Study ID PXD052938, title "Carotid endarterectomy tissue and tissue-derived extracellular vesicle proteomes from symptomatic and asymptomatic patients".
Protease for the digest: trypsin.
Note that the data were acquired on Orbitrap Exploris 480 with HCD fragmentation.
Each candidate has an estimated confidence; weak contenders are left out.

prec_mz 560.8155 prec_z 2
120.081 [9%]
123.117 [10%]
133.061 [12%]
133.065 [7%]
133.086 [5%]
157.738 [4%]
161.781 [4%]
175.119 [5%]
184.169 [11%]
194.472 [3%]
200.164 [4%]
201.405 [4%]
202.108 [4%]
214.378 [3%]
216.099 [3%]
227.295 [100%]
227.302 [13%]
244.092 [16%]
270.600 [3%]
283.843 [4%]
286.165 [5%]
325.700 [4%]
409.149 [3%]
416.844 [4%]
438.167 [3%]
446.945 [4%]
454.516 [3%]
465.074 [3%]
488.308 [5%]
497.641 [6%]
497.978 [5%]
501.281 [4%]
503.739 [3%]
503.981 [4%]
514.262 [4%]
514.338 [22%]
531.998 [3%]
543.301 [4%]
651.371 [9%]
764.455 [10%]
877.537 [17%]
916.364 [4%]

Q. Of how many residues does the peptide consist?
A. The peptide is 9 residues long.

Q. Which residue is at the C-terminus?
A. Lysine [K].

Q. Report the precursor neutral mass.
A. M = (m/z − 1.00728) × 2 = 1119.616 Da.

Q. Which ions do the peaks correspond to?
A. {"488.308": "y4", "651.371": "y5", "764.455": "y6", "877.537": "y7", "244.092": "b2", "216.099": "a2"}

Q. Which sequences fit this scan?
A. DQLIYN(+0.98)LLK
Posterior probability: 95%